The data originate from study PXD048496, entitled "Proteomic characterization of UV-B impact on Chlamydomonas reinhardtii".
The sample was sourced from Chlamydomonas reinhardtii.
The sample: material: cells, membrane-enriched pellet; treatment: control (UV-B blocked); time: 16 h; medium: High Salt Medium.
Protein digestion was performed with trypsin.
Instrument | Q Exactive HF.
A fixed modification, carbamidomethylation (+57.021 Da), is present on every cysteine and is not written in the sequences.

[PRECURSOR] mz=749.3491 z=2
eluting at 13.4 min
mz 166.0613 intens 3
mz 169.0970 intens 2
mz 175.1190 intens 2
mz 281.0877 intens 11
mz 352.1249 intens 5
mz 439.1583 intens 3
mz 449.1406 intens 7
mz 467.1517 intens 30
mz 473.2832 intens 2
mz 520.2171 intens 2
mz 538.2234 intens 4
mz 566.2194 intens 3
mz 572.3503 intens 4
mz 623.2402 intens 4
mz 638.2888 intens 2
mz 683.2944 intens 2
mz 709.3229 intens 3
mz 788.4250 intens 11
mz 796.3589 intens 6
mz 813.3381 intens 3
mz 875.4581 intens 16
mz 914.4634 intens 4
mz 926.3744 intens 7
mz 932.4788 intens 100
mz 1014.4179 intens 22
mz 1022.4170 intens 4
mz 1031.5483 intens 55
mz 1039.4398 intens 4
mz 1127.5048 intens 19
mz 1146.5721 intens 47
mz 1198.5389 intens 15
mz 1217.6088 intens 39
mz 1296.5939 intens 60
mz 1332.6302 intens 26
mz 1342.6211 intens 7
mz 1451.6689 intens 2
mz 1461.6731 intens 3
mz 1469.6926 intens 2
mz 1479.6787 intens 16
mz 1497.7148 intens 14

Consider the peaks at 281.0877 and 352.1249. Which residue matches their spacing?
The difference is 71.0372, which corresponds to alanine (A), residue mass 71.0371.

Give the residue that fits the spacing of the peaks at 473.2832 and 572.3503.
Peak-to-peak difference 99.0671; matches valine (V), residue mass 99.0684.

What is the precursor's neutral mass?
Subtract 1.00728 from the m/z and multiply the result by 2: 1496.684 Da.

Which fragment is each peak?
932.4788 y(9), 1031.5483 y(10), 1146.5721 y(11), 1217.6088 y(12), 467.1517 b(4), 1332.6302 y(13), 875.4581 y(8), 281.0877 b(2), 788.4250 y(7), 449.1406 b(4)-H2O, 352.1249 b(3), 914.4634 y(9)-H2O, 623.2402 b(6), 538.2234 a(5), 572.3503 y(5), 566.2194 b(5), 439.1583 a(4), 166.0613 b(1), 473.2832 y(4), 175.1190 y(1)

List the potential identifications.
(fo)-HDADVGSSEVQVAR - 90%

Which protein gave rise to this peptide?
30S ribosomal protein S15 (CHLRE_06g264300v5, A8HWZ8), residues 53 to 66.

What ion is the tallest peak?
The signal at m/z 932.4788 is annotated y(9): the last 9 residues (GSSEVQVAR), charge 1+.

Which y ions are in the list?
y1, y4, y5, y7, y8, y9, y10, y11, y12 and y13.

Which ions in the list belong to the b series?
b1, b2, b3, b4, b5 and b6.